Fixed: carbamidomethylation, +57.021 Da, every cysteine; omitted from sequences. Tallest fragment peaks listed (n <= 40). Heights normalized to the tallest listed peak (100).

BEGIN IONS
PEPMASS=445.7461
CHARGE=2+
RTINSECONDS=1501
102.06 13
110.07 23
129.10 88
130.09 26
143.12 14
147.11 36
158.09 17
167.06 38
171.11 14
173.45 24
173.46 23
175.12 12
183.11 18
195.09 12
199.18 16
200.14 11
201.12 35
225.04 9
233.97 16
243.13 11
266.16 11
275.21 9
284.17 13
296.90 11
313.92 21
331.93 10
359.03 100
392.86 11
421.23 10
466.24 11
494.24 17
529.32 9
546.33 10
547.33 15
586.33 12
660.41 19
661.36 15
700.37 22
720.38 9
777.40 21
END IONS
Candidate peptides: {"IGADLHHK": "99%"}
Modifications: none
Chemical formula: C39H63N13O11
Error: +0.7 ppm
Matched intensity: 32%
Bonds covered: 5 of 7
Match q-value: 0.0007
Protein's organism: Fusobacterium nucleatum
Measured neutral mass: 889.478 Da
Order not fixed by the main ion series: A3-L5
Labelled peaks:
129.10	y1-H2O
147.11	y1
130.09	y1-NH3
110.07	imm(H)
777.40	y7
143.12	a2
171.11	b2
284.17	y2
266.16	y2-H2O
421.23	y3
720.38	y6

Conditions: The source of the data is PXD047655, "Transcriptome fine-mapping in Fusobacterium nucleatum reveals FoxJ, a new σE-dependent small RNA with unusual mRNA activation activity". The sample originates from Fusobacterium nucleatum subsp. nucleatum ATCC 23726. Sample conditions: strain: ATCC 23726; material: cells; genome: NZ_CP028109.1. Digested with trypsin. The instrument in this experiment was Orbitrap Fusion; ions were fragmented by HCD.